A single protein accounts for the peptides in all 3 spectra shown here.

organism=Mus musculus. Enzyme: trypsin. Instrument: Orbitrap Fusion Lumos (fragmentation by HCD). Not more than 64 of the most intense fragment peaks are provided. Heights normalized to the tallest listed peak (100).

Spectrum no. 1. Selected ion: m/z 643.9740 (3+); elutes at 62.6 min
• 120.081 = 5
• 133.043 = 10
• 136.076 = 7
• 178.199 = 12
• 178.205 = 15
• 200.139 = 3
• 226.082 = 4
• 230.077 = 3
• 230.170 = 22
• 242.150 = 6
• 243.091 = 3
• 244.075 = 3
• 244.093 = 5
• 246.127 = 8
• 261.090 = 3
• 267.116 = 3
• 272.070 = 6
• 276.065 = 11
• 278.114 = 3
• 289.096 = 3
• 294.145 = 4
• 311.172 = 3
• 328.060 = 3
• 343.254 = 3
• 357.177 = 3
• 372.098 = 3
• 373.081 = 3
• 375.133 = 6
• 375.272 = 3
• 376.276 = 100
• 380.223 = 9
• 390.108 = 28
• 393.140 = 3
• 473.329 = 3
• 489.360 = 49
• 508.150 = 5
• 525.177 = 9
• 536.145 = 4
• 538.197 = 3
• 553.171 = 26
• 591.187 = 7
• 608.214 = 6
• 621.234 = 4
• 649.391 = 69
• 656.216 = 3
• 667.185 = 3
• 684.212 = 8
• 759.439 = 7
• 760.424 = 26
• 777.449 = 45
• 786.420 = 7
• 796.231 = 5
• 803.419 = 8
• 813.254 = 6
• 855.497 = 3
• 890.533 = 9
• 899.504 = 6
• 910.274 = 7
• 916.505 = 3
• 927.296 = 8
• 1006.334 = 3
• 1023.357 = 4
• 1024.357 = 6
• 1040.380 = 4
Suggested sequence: C[Carbamidomethyl]DNYMENLLQC[Carbamidomethyl]IK[TMT6plex]
P(correct): 99%
Not ruled out: nothing close
Marked peaks: y1 (376.28); y3 (649.39); y2 (489.36); y4 (777.45); b3 (390.11); y4-NH3 (760.42); b4 (553.17); cleaved tag (230.17); b2 (276.07); a1 (133.04); a4 (525.18); y5 (890.53); b5 (684.21); b7 (927.30); y4-H2O (759.44); Y immonium (136.08); b7-NH3 (910.27); internal MEN (375.13); internal LQ (242.15); b6 (813.25); internal EN (244.09); b6-NH3 (796.23); b8 (1040.38); b4-NH3 (536.15); b8-NH3 (1023.36); internal EN-H2O (226.08); b5-NH3 (667.19); internal ME (261.09); internal DNY (393.14); internal QC[Carbamidomethyl] (289.10); internal NY (278.11); internal DN (230.08); b3-NH3 (373.08); internal ENL (357.18); internal NYME (538.20); b3-H2O (372.10); a5 (656.22)

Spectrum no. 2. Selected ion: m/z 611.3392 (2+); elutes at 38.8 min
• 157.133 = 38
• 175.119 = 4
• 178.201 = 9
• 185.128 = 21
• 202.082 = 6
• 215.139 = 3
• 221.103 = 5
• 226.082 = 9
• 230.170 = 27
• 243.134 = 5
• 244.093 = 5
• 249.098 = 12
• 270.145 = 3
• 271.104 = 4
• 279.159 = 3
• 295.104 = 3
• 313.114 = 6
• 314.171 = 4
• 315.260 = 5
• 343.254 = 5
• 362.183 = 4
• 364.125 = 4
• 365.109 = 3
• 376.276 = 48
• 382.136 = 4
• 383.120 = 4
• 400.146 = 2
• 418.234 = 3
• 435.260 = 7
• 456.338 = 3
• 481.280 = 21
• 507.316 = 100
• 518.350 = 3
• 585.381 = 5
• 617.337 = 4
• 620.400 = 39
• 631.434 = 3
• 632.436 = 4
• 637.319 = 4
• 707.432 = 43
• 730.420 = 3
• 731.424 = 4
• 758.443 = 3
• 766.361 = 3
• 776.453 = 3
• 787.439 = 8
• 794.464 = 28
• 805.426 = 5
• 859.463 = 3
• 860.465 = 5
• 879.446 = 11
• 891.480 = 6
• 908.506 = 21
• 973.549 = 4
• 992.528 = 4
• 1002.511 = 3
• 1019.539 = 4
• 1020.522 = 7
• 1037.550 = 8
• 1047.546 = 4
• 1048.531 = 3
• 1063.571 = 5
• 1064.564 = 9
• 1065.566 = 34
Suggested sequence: ALENSSIMK[TMT6plex]
P(correct): 99%
Not ruled out: nothing close
Marked peaks: y2 (507.32); y1 (376.28); y4 (707.43); y3 (620.40); a2 (157.13); y5 (794.46); cleaved tag (230.17); y6 (908.51); b2 (185.13); internal EN-H2O (226.08); y7 (1037.55); y7-NH3 (1020.52); y6-NH3 (891.48); internal NS (202.08); internal EN (244.09); internal LE (243.13); b3 (314.17); y7-H2O (1019.54); y5-H2O (776.45); internal LE-CO (215.14)

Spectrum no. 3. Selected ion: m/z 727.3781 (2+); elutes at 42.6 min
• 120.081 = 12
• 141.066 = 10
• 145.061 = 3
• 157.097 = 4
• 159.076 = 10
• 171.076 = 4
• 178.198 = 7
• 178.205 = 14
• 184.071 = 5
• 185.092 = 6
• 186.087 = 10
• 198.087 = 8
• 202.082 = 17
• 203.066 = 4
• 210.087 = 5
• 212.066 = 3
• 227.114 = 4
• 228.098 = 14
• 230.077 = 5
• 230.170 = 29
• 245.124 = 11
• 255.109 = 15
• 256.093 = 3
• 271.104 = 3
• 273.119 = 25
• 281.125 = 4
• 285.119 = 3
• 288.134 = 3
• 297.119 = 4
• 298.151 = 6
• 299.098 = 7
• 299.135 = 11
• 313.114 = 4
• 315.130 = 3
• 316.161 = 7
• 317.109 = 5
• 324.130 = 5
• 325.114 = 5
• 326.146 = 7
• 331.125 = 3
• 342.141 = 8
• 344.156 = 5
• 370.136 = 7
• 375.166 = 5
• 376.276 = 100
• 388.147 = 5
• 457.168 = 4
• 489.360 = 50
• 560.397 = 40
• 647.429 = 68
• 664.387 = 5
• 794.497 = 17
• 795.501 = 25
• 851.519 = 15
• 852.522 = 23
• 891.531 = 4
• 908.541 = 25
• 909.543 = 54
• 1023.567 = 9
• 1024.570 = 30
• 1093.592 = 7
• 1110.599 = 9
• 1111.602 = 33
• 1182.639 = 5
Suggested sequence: ASGGASDGGFSAIK[TMT6plex]
P(correct): 99%
Not ruled out: nothing close
Marked peaks: y1 (376.28); y4 (647.43); y2 (489.36); y3 (560.40); cleaved tag (230.17); y7 (908.54); b4 (273.12); y5 (794.50); internal SGG (202.08); y6 (851.52); b4-H2O (255.11); F immonium (120.08); a4 (245.12); b2 (159.08); b2-H2O (141.07); internal GGA (186.09); y8 (1023.57); y9 (1110.60); b3-H2O (198.09); b5-H2O (326.15); a5 (316.16); internal SGG-H2O (184.07); internal SDGG (317.11); internal DGG (230.08); b5 (344.16); internal SD (203.07); internal GASD (331.13); internal SG (145.06)

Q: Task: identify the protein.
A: Proline dehydrogenase 1, mitochondrial (Prodh, Q9WU79).

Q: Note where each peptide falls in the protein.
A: CDNYMENLLQCIK (207-219), ASGGASDGGFSAIK (220-233), ALENSSIMK (564-572).

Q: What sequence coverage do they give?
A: covered=36; length=599 residues; coverage=6%